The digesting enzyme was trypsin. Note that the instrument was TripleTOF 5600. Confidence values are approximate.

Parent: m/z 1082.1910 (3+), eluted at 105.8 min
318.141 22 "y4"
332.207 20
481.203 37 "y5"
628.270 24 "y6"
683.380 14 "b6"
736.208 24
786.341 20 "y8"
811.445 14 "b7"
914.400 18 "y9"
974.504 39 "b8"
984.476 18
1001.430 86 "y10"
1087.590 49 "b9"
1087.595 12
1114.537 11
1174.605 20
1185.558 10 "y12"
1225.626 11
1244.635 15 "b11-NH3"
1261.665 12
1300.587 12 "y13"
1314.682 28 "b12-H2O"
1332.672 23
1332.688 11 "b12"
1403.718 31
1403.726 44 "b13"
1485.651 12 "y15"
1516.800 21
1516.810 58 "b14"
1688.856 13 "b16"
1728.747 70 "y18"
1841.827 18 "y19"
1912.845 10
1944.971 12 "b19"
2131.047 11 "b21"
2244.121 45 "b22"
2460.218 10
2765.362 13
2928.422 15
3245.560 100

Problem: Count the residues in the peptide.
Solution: It has 32 residues.

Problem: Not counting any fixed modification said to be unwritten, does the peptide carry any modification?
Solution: No, none.

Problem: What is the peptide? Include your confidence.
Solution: RVQLADQYLSSAALGDANADAISQGTFYGGGQ
Confidence in the match: very high